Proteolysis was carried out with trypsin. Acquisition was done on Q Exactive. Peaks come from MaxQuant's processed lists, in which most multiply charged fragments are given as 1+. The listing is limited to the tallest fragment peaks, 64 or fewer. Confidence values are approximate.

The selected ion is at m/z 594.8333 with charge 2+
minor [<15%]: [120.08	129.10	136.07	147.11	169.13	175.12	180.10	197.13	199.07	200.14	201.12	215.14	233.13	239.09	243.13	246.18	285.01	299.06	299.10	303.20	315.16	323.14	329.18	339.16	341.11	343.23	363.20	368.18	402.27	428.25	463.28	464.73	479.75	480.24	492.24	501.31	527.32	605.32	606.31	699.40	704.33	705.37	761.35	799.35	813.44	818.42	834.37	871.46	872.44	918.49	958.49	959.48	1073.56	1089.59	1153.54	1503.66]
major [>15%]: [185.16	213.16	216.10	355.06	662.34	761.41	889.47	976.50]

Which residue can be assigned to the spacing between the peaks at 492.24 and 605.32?
Observed difference: 113.08. Matching residue: leucine or isoleucine (L/I). Residue mass: 113.08.

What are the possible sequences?
VLSQVGIETSR
Est. probability: 99%

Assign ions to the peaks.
{"175.12": "y1+", "363.20": "y3+", "492.24": "y4+", "605.32": "y5+", "662.34": "y6+", "761.41": "y7+", "889.47": "y8+", "976.50": "y9+", "1089.59": "y10+", "213.16": "b2+", "428.25": "b4+", "527.32": "b5+", "871.46": "y8-H2O+", "872.44": "y8-NH3+", "958.49": "y9-H2O+", "959.48": "y9-NH3+", "479.75": "y9-H2O++", "480.24": "y9-NH3++", "185.16": "a2+", "201.12": "int LS", "215.14": "int IE-CO", "216.10": "int SQ", "243.13": "int IE", "315.16": "int SQV", "329.18": "int LSQ"}

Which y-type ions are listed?
y1, y3, y4, y5, y6, y7, y8, y9 and y10.

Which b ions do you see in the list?
b2, b4 and b5.